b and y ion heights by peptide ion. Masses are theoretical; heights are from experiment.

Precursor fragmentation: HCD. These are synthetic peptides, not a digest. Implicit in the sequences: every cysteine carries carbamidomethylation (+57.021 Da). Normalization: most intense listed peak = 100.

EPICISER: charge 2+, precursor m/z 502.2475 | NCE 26
#1 175.119 6 (y1)
#2 227.103 1 (b2)
#3 304.162 7 (y2)
#4 332.658 16 (y5^2+)
#5 389.200 27 (y6^2+)
#6 391.194 100 (y3)
#7 437.726 12 (y7^2+)
#8 504.278 57 (y4)
#9 664.308 65 (y5)
#10 777.392 18 (y6)

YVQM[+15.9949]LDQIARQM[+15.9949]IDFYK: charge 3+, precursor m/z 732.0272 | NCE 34
#1 147.113 100 (y1)
#2 263.139 59 (b2)
#3 310.176 100 (y2)
#4 391.198 34 (b3)
#5 457.245 88 (y3)
#6 538.233 10 (b4)
#7 558.779 13 (y8^2+)
#8 572.271 35 (y4)
#9 594.298 25 (y9^2+)
#10 650.840 12 (y10^2+)
#11 685.356 15 (y5)
#12 714.869 25 (y11^2+)
#13 755.363 4 (b12^2+)
#14 772.382 38 (y12^2+)
#15 828.924 46 (y13^2+)
#16 832.391 8 (y6)
#17 966.471 18 (y15^2+)
#18 1016.006 8 (y16^2+)
#19 1116.551 5 (y8)

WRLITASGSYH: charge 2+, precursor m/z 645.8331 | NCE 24
#1 156.077 100 (y1)
#2 319.140 16 (y2)
#3 343.188 4 (b2)
#4 406.172 4 (y3)
#5 443.251 2 (b8^2+)
#6 456.272 2 (b3)
#7 463.194 6 (y4)
#8 486.767 2 (b9^2+)
#9 550.226 9 (y5)
#10 569.356 8 (b4)
#11 621.263 6 (y6)
#12 670.404 4 (b5)
#13 722.310 8 (y7)
#14 741.441 8 (b6)
#15 828.473 6 (b7)
#16 835.394 2 (y8)
#17 885.494 4 (b8)
#18 948.479 5 (y9)
#19 972.526 17 (b9)
#20 1135.589 81 (b10)

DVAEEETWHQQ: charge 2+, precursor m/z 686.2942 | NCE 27
#1 147.076 11 (y1)
#2 215.103 100 (b2)
#3 275.135 9 (y2)
#4 286.140 56 (b3)
#5 350.164 1 (y5^2+)
#6 412.194 58 (y3)
#7 415.182 24 (b4)
#8 479.207 5 (y7^2+)
#9 543.728 4 (y8^2+)
#10 544.225 13 (b5)
#11 579.247 17 (y9^2+)
#12 598.273 35 (y4)
#13 673.268 7 (b6)
#14 699.321 47 (y5)
#15 774.315 5 (b7)
#16 828.363 48 (y6)
#17 957.406 63 (y7)
#18 960.395 1 (b8)
#19 1086.449 37 (y8)
#20 1097.453 2 (b9)
#21 1157.486 46 (y9)
#22 1225.512 2 (b10)

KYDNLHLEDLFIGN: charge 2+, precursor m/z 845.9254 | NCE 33
#1 133.061 24 (y1)
#2 190.082 30 (y2)
#3 292.166 2 (b2)
#4 303.166 16 (y3)
#5 407.193 4 (b3)
#6 442.735 5 (b7^2+)
#7 450.235 4 (y4)
#8 507.256 8 (b8^2+)
#9 521.235 1 (b4)
#10 564.770 100 (b9^2+)
#11 621.312 53 (b10^2+)
#12 634.320 5 (b5)
#13 678.346 1 (y6)
#14 694.846 21 (b11^2+)
#15 751.388 2 (b12^2+)
#16 771.378 12 (b6)
#17 884.462 7 (b7)
#18 1013.505 4 (b8)
#19 1128.532 9 (b9)
#20 1241.616 10 (b10)
#21 1388.684 8 (b11)

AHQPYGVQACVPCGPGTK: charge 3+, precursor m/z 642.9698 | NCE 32
#1 147.113 2 (y1)
#2 209.103 8 (b2)
#3 327.653 1 (b6^2+)
#4 337.162 14 (b3)
#5 358.673 25 (y7^2+)
#6 377.188 6 (b7^2+)
#7 402.235 9 (y4)
#8 408.208 2 (y8^2+)
#9 441.217 9 (b8^2+)
#10 459.256 13 (y5)
#11 476.735 6 (b9^2+)
#12 556.751 2 (b10^2+)
#13 597.278 4 (b5)
#14 619.287 8 (y6)
#15 654.299 13 (b6)
#16 716.340 100 (y7)
#17 753.368 22 (b7)
#18 815.408 12 (y8)
#19 881.426 7 (b8)
#20 952.464 7 (b9)
#21 975.439 11 (y9)
#22 1046.476 11 (y10)
#23 1112.494 7 (b10)
#24 1174.534 1 (y11)
#25 1211.563 2 (b11)

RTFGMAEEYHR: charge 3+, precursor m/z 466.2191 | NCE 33
#1 156.593 6 (y2^2+)
#2 175.119 35 (y1)
#3 238.124 9 (y3^2+)
#4 258.156 4 (b2)
#5 302.646 2 (y4^2+)
#6 312.178 26 (y2)
#7 367.167 2 (y5^2+)
#8 402.685 4 (y6^2+)
#9 405.224 8 (b3)
#10 462.246 100 (b4)
#11 475.241 54 (y3)
#12 593.286 83 (b5)
#13 604.284 62 (y4)
#14 664.324 44 (b6)
#15 733.326 46 (y5)
#16 793.366 23 (b7)
#17 804.363 33 (y6)
#18 922.409 12 (b8)
#19 1085.472 1 (b9)